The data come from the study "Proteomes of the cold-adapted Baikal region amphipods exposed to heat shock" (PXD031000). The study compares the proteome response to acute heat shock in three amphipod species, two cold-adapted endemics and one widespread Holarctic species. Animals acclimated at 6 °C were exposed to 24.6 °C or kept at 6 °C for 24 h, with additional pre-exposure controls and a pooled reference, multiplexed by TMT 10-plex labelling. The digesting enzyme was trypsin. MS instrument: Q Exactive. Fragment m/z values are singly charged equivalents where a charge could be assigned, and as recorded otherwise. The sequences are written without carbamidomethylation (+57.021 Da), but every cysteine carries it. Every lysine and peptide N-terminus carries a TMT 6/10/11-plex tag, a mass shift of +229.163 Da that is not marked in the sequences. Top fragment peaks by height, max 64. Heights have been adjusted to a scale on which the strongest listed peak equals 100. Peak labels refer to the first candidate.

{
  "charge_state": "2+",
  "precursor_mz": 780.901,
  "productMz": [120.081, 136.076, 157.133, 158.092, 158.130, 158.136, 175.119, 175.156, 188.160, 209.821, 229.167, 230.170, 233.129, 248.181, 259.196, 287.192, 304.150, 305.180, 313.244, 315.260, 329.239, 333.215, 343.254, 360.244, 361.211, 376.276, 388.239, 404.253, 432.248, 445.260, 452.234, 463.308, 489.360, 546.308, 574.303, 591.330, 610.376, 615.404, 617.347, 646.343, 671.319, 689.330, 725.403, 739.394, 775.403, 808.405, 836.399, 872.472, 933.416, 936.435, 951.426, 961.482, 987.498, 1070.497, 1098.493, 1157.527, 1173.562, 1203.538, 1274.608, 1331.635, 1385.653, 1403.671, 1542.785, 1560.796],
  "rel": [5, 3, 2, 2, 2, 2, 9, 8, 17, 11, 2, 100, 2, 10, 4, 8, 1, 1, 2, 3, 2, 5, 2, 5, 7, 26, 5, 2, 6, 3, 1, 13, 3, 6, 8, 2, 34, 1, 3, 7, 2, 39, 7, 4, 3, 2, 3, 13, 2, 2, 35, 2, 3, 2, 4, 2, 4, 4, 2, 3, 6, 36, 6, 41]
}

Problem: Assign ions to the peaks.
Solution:
- 120.081: immonium F
- 230.170: whole tag
- 259.196: a1+
- 287.192: b1+
- 360.244: a2+
- 376.276: y1+
- 388.239: b2+
- 445.260: b3+
- 463.308: y2+
- 546.308: a4+
- 574.303: b4+
- 610.376: y3+
- 671.319: b5-H2O+
- 689.330: b5+
- 725.403: y4+
- 808.405: a6+
- 836.399: b6+
- 872.472: y5+
- 933.416: b7-H2O+
- 951.426: b7+
- 987.498: y6+
- 1070.497: a8+
- 1098.493: b8+
- 1173.562: y8+
- 1274.608: y9+
- 1560.796: precursor+

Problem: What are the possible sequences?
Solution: GTGEDFDFSK
How sure: very strong
Could also be: n/a

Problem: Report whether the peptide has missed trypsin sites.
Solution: Missed sites: 0.

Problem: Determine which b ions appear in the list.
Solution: b1, b2, b3, b4, b5, b6, b7 and b8.

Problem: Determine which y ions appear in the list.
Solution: y1, y2, y3, y4, y5, y6, y8 and y9.